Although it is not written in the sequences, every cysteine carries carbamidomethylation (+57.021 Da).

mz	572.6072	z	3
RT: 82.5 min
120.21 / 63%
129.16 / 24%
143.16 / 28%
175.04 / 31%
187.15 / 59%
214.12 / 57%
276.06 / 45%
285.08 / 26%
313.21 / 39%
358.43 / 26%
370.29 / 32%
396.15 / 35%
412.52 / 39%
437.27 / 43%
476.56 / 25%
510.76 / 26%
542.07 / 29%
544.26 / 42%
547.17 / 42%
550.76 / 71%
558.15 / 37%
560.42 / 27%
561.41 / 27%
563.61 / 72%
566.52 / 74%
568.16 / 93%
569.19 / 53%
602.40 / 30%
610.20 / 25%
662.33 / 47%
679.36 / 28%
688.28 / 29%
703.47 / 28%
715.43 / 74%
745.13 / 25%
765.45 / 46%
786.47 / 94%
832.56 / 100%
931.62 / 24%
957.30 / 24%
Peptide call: SGGSLAETGAVAFMFDR (90%)
Formula: C74H114N20O25S; Calculated mass: 1714.7985 Da; Error: +0.8 ppm; Intensity explained: 24%; Bond coverage: 6 of 16; Source protein: Probable transcriptional regulatory protein Mchl_0946 (Mchl_0946, B7L273); Protein positions: 119-135; Neutral mass: 1714.800 Da; Order taken from the database: S1-E7, G9-V11, F13-M14, F15-D16
Ions assigned: 120.21 = immonium F, 175.04 = y1, 358.43 = y5++, 437.27 = y3, 558.15 = y10++, 602.40 = b7, 703.47 = b8, 715.43 = y5, 786.47 = y6

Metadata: This sample is of Methylorubrum extorquens PA1 origin. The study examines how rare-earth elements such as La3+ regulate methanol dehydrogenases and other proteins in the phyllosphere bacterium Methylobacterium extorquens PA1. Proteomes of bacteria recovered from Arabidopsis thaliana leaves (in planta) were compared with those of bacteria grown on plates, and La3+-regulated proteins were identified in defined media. Recorded for this sample: strain: PA1; material: bacterial cells; setting: in planta (Arabidopsis thaliana phyllosphere). The digest was prepared with trypsin. The measurements used Orbitrap Fusion as the mass spectrometer and HCD for fragmentation. MS2 resolution: low (0.5 m/z tolerance).